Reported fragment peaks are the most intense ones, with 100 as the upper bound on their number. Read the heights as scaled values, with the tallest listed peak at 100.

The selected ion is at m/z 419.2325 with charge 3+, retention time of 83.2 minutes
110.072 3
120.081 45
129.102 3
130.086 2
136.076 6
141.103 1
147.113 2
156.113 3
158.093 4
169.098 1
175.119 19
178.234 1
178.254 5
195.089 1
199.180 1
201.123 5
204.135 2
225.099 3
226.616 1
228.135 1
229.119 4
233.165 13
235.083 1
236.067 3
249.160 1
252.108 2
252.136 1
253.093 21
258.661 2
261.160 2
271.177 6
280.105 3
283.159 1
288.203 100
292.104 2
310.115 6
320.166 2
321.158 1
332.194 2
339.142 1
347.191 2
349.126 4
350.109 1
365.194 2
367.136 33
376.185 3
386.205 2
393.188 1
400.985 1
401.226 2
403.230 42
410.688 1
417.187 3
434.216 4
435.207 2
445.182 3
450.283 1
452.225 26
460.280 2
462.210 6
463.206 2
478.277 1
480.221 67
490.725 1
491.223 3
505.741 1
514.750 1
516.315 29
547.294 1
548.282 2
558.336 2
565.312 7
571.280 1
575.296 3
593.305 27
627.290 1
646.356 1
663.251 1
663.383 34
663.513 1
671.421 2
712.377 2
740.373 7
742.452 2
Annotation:
- 110.072: immonium H
- 120.081: immonium F
- 158.093: y1-NH3
- 175.119: y1
- 195.089: int. HG
- 201.123: int. ID-CO
- 225.099: a2
- 228.135: int. GGL
- 229.119: int. ID
- 233.165: int. IF-CO
- 235.083: b2-H2O
- 252.108: int. HGG
- 253.093: b2
- 258.661: y4²⁺
- 261.160: int. IF
- 271.177: y2-NH3
- 288.203: y2
- 292.104: b3-H2O
- 310.115: b3
- 332.194: y5²⁺
- 339.142: a4
- 349.126: b4-H2O
- 365.194: int. HGGL
- 367.136: b4
- 376.185: int. FID
- 386.205: y3-NH3
- 403.230: y3
- 452.225: a5
- 462.210: b5-H2O
- 480.221: b5
- 516.315: y4
- 565.312: a6
- 575.296: b6-H2O
- 593.305: b6
- 646.356: y5-NH3
- 663.383: y5
- 712.377: a7
- 740.373: b7
Candidate: DHGGLIFIDLR [near certain, 99%]
Calculated monoisotopic mass: 1254.6721 Da
Cleavages seen: 9 of 10
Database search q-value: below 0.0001
Neutral mass: 1254.676 Da

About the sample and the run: The biological material was derived from Moorella thermoacetica ATCC 39073. Conditions of this sample: strain: ATCC 39073. Peptides were generated by digestion with trypsin. MS2 spectra: HCD, acquired on Orbitrap Fusion Lumos.